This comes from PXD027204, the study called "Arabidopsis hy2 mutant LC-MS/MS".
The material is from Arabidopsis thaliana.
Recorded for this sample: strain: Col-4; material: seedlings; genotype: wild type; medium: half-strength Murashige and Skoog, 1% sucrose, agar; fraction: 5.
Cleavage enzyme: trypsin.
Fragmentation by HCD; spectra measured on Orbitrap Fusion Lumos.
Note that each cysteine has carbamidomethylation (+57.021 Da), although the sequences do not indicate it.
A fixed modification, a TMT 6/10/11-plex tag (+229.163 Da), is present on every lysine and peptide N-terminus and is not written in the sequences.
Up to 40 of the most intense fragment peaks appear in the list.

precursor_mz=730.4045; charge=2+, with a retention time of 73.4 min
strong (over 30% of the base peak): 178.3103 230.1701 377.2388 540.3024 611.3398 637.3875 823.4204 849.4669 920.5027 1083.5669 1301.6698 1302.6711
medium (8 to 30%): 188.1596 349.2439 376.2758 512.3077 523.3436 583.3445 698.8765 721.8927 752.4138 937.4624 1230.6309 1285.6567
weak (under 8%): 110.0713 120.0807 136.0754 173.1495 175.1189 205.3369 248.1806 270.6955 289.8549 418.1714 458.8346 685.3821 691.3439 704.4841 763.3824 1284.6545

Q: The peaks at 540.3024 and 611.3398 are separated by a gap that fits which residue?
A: The gap comes to 71.0374. The residue that fits is alanine (A), residue mass 71.0371.

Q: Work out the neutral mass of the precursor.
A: Neutral mass = 2 × (m/z − 1.00728) = 1458.794 Da.

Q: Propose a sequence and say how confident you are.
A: FYAPDNFK
Confidence: 99%
Lower-ranked matches: -

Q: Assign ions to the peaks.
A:
y5	849.4669
cleaved tag	230.1701
b2	540.3024
b3	611.3398
y3	637.3875
b1	377.2388
y7	1083.5669
y6	920.5027
b5	823.4204
y1	376.2758
a1	349.2439
a3	583.3445
y2	523.3436
a2	512.3077
parent-NH3^2	721.8927
b6	937.4624
y4	752.4138
immonium F	120.0807
immonium Y	136.0754

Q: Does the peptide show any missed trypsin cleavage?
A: No missed cleavages.

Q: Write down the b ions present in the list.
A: b1, b2, b3, b5 and b6.

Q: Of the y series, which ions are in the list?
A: y1, y2, y3, y4, y5, y6 and y7.

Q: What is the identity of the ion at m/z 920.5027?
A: Peak at m/z 920.5027, assigned y6: the last 6 residues (APDNFK), charge 1+.